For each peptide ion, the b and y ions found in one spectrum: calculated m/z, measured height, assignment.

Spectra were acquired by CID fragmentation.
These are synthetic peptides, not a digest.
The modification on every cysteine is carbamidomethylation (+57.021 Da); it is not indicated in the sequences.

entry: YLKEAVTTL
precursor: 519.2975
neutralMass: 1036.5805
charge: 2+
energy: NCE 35
x: [233.150, 277.155, 334.197, 352.703, 381.224, 403.226, 405.250, 433.266, 453.750, 504.303, 534.292, 605.329, 633.345, 704.398, 761.440, 805.445, 874.524, 906.493]
int: [36, 27, 46, 1, 2, 2, 10, 19, 31, 10, 4, 28, 8, 100, 84, 55, 4, 26]
ion: ["y2", "b2", "y3", "b6^2+", "y7^2+", "b7^2+", "b3", "y4", "b8^2+", "y5", "b4", "b5", "y6", "b6", "y7", "b7", "y8", "b8"]

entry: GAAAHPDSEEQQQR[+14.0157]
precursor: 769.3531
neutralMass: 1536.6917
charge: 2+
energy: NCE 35
x: [408.199, 445.252, 565.757, 573.310, 620.279, 634.287, 669.805, 702.353, 705.324, 740.842, 831.396, 836.353, 918.428, 965.396, 1033.454, 1130.507, 1221.513, 1267.566]
int: [28, 2, 3, 3, 7, 9, 2, 6, 6, 3, 3, 3, 13, 3, 5, 100, 2, 4]
ion: ["b5", "y3", "y9^2+", "y4", "b7", "y10^2+", "y11^2+", "y5", "y12^2+", "y13^2+", "y6", "b9", "y7", "b10", "y8", "y9", "b12", "y10"]

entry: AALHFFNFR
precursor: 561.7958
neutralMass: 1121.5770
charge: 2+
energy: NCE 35
x: [256.166, 322.187, 365.687, 393.224, 434.217, 436.230, 490.759, 526.277, 540.293, 583.299, 687.361, 730.367, 801.404, 867.426, 948.473, 980.510]
int: [1, 3, 12, 17, 100, 8, 38, 12, 17, 40, 4, 82, 3, 26, 3, 3]
ion: ["b3", "y2", "y5^2+", "b4", "y6^2+", "y3", "y7^2+", "y8^2+", "b5", "y4", "b6", "y5", "b7", "y6", "b8", "y7"]

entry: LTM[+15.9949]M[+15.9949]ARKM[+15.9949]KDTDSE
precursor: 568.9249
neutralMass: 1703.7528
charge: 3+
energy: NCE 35
x: [215.139, 235.092, 432.725, 485.213, 509.210, 563.264, 598.782, 627.804, 672.300, 678.328, 736.348, 745.818, 779.357, 796.342]
int: [8, 12, 4, 4, 4, 58, 12, 8, 15, 4, 42, 100, 46, 50]
ion: ["b2", "y2", "b7^2+", "y8^2+", "b4", "y9^2+", "y10^2+", "b10^2+", "y11^2+", "b11^2+", "b6", "y12^2+", "b13^2+", "y13^2+"]

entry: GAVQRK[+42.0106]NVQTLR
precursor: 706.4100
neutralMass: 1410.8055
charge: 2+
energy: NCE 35
x: [228.134, 288.203, 341.703, 356.193, 365.714, 389.251, 398.725, 448.259, 450.767, 512.294, 517.309, 528.817, 562.812, 592.847, 616.378, 619.354, 642.381, 677.899, 682.399, 730.421, 796.442, 895.511, 900.526, 1023.569, 1056.627, 1124.617, 1184.686, 1237.701]
int: [11, 14, 3, 4, 2, 25, 5, 7, 2, 32, 50, 12, 10, 11, 34, 7, 63, 11, 19, 52, 31, 56, 100, 68, 2, 29, 1, 71]
ion: ["b3", "y2", "b6^2+", "b4", "y6^2+", "y3", "b7^2+", "b8^2+", "y7^2+", "b5", "y4", "y8^2+", "b10^2+", "y9^2+", "y5", "b11^2+", "y10^2+", "y11^2+", "b6", "y6", "b7", "b8", "y7", "b9", "y8", "b10", "y9", "b11"]

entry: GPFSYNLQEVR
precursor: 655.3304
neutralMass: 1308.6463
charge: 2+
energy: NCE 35
x: [274.187, 302.150, 389.182, 403.230, 461.243, 531.289, 552.245, 578.293, 626.820, 644.373, 666.288, 758.416, 779.372, 907.431, 921.479, 1008.511, 1036.473, 1135.542, 1155.579]
int: [29, 12, 12, 39, 1, 69, 15, 17, 11, 42, 3, 100, 10, 12, 77, 94, 16, 22, 24]
ion: ["y2", "b3", "b4", "y3", "y7^2+", "y4", "b5", "y9^2+", "y10^2+", "y5", "b6", "y6", "b7", "b8", "y7", "y8", "b9", "b10", "y9"]

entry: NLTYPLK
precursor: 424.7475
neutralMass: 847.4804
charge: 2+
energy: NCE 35
x: [228.134, 329.182, 357.250, 367.726, 520.313, 621.361, 734.445]
int: [32, 4, 3, 4, 12, 100, 1]
ion: ["b2", "b3", "y3", "y6^2+", "y4", "y5", "y6"]

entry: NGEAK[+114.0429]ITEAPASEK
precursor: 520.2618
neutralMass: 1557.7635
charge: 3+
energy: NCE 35
x: [172.072, 266.142, 276.155, 301.114, 307.648, 363.187, 364.190, 366.182, 372.151, 414.714, 416.706, 434.225, 473.248, 479.235, 531.277, 563.280, 594.317, 598.799, 602.314, 614.289, 629.836, 642.315, 694.357, 706.836, 722.868, 727.373, 731.357, 828.421, 832.405, 945.489, 957.464, 1028.501]
int: [6, 23, 1, 21, 1, 5, 10, 4, 11, 31, 59, 5, 13, 27, 100, 2, 18, 3, 54, 14, 37, 2, 14, 3, 15, 29, 47, 6, 22, 2, 2, 4]
ion: ["b2", "y5^2+", "y2", "b3", "b5^2+", "y3", "b6^2+", "y7^2+", "b4", "b7^2+", "y8^2+", "y4", "y9^2+", "b8^2+", "y5", "b10^2+", "y10^2+", "b11^2+", "y6", "b5", "y11^2+", "b12^2+", "y12^2+", "b13^2+", "y13^2+", "b6", "y7", "b7", "y8", "y9", "b8", "b9"]

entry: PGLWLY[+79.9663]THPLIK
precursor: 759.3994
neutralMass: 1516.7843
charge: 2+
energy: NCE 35
x: [260.197, 268.166, 373.281, 454.245, 470.334, 476.239, 524.736, 532.781, 567.329, 573.263, 607.393, 625.820, 629.805, 682.362, 686.347, 708.440, 710.873, 810.359, 911.406, 951.470, 1048.465, 1064.554, 1145.518, 1250.633, 1258.602, 1363.717, 1371.686, 1420.739]
int: [7, 21, 3, 29, 65, 1, 5, 3, 27, 5, 16, 44, 54, 20, 100, 28, 30, 22, 9, 84, 80, 99, 3, 63, 19, 2, 10, 2]
ion: ["y2", "b3", "y3", "b4", "y4", "y7^2+", "b8^2+", "y8^2+", "b5", "b9^2+", "y5", "y9^2+", "b10^2+", "y10^2+", "b11^2+", "y6", "y11^2+", "b6", "b7", "y7", "b8", "y8", "b9", "y9", "b10", "y10", "b11", "y11"]

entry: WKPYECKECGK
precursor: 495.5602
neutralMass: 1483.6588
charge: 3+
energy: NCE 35
x: [315.182, 364.165, 391.170, 537.223, 585.750, 649.797, 704.340, 781.333, 910.376]
int: [3, 1, 10, 1, 100, 6, 2, 1, 1]
ion: ["b2", "y3", "y6^2+", "y8^2+", "y9^2+", "y10^2+", "b5", "y6", "y7"]

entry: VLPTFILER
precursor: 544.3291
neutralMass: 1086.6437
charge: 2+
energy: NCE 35
x: [213.160, 304.162, 438.253, 530.330, 677.398, 784.497, 875.499]
int: [7, 1, 100, 2, 2, 1, 28]
ion: ["b2", "y2", "y7^2+", "y4", "y5", "b7", "y7"]